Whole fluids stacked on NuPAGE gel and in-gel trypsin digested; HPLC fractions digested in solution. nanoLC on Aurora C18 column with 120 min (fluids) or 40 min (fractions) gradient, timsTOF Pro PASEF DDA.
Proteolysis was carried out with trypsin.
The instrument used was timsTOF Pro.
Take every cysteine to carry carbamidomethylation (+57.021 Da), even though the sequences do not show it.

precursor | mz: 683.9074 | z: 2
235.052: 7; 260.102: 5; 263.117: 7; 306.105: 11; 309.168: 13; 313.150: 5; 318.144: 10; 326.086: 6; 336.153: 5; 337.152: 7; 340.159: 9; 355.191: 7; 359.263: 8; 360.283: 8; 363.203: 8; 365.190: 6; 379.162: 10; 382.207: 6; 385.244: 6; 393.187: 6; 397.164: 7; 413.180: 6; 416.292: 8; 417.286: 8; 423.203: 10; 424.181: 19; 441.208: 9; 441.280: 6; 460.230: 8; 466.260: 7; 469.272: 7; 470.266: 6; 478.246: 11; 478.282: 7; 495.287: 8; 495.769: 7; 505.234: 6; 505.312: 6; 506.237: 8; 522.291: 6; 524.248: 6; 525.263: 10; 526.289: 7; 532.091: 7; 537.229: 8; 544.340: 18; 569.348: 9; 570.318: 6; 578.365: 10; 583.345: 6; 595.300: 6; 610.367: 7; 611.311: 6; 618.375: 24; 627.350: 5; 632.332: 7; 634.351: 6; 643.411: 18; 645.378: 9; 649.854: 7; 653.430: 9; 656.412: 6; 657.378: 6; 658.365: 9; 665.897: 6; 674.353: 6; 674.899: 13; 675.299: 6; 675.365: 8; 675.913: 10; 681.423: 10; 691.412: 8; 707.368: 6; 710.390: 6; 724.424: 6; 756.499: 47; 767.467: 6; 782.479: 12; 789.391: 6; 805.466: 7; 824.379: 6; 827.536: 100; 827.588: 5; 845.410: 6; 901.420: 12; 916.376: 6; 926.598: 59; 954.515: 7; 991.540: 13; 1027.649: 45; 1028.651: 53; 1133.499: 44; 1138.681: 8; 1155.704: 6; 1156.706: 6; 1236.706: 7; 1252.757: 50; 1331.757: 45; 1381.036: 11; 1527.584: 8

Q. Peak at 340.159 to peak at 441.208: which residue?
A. Delta = 101.049; match: threonine (T) (residue mass 101.048).

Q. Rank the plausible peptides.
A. NPQTVALVQGLVK - 99%

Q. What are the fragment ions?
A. b3 = 340.159, y3 = 359.263, internal TVAL = 385.244, b4-H2O = 423.203, b4-NH3 = 424.181, b4 = 441.208, y5 = 544.340, y11-H2O^2 = 569.348, b6 = 611.311, y12-NH3^2 = 618.375, y6 = 643.411, p-H2O^2 = 674.899, b7-NH3 = 707.368, y7 = 756.499, y8 = 827.536, y9 = 926.598, y10 = 1027.649, y10 13C = 1028.651, y11-NH3 = 1138.681, y11 = 1155.704, y11 13C = 1156.706, y12 = 1252.757